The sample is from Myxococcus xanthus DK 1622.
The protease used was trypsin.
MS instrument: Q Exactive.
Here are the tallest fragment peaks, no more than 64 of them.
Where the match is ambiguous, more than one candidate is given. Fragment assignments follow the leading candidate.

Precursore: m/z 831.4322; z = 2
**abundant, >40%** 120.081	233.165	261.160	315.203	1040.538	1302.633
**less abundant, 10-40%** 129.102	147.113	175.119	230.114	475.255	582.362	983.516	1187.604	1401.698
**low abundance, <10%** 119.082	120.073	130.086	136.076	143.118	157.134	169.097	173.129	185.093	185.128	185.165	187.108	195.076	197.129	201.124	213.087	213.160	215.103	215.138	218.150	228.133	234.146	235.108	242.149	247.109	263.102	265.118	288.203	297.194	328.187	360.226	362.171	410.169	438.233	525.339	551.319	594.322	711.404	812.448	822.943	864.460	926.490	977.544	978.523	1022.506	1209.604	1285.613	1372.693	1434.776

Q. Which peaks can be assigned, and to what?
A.
120.081  F immonium
129.102  y1-H2O
130.086  y1-NH3
147.113  y1
169.097  PA internal
185.165  LV-CO internal
187.108  VD-CO internal
201.124  y2-NH3
213.160  LV internal
215.103  VD internal
218.150  y2
233.165  a2
235.108  DF-CO internal
261.160  b2
263.102  DF internal
297.194  y3-H2O
315.203  y3
328.187  LVD internal
360.226  b3
362.171  VDF internal
475.255  b4
525.339  y5
582.362  y6
711.404  y7
812.448  y8
926.490  y9
983.516  y10
1040.538  y11
1187.604  y12
1285.613  y13-NH3
1302.633  y13
1401.698  y14

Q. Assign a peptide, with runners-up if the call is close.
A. FLVDFGGNTEGPLPAK
Certainty: 99%

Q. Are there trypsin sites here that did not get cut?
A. The peptide contains none.

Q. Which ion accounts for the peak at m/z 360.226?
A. At m/z 360.226: b3, corresponding to the first 3 residues (FLV), charge 1+.

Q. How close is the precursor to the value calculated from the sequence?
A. That is an error of +2.3 ppm, since the calculated m/z is 831.4303.